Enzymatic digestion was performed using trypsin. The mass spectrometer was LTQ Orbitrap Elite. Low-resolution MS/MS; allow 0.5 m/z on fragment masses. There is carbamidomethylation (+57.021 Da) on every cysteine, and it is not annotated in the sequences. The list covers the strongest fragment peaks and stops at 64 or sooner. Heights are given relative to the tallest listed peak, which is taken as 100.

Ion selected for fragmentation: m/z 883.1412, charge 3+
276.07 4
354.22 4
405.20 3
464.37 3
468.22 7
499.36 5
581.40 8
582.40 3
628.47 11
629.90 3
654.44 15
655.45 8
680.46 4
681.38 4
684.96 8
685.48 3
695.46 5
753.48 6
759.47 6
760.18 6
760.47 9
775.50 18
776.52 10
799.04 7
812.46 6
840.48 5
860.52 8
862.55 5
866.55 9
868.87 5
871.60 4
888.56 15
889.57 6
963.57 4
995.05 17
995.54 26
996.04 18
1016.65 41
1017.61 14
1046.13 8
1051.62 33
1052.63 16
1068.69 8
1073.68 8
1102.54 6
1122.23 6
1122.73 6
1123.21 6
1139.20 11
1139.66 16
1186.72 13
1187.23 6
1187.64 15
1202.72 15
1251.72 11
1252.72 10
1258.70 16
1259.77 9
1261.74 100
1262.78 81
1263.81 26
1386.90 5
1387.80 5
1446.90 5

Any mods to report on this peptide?
Modifications to report: none.

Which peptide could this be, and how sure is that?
{"TRLQEFLQGQGKPLPSYSLVEEK": "secure"}

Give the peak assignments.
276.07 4 n/a
354.22 4 b3-NH3
405.20 3 y3
464.37 3 n/a
468.22 7 n/a
499.36 5 b4
581.40 8 n/a
582.40 3 n/a
628.47 11 b5
629.90 3 b11++
654.44 15 n/a
655.45 8 n/a
680.46 4 n/a
681.38 4 n/a
684.96 8 b12-H2O++
685.48 3 n/a
695.46 5 y12++
753.48 6 n/a
759.47 6 n/a
760.18 6 n/a
760.47 9 n/a
775.50 18 b6
776.52 10 b6 13C
799.04 7 b14++
812.46 6 n/a
840.48 5 n/a
860.52 8 a7
862.55 5 n/a
866.55 9 n/a
868.87 5 n/a
871.60 4 n/a
888.56 15 b7
889.57 6 b7 13C
963.57 4 b17-H2O++
995.05 17 n/a
995.54 26 n/a
996.04 18 n/a
1016.65 41 b8
1017.61 14 b8 13C
1046.13 8 n/a
1051.62 33 y9
1052.63 16 y9 13C
1068.69 8 n/a
1073.68 8 b9
1102.54 6 n/a
1122.23 6 b20++
1122.73 6 n/a
1123.21 6 n/a
1139.20 11 y20++
1139.66 16 n/a
1186.72 13 b21++ or y21-H2O++
1187.23 6 n/a
1187.64 15 n/a
1202.72 15 n/a
1251.72 11 n/a
1252.72 10 n/a
1258.70 16 b11
1259.77 9 b11 13C
1261.74 100 y11
1262.78 81 y11 13C
1263.81 26 n/a
1386.90 5 b12
1387.80 5 n/a
1446.90 5 y13

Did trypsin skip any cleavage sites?
1, C-terminal to R2.

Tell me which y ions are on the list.
y3, y9, y11, y12, y13 and y20.

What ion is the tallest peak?
Identity of m/z 1261.74: y11 - the last 11 residues (PLPSYSLVEEK), charge 1+.

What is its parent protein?
Ribonuclease 3 (rnc, A0A1E7YPX3), residues 156 to 178.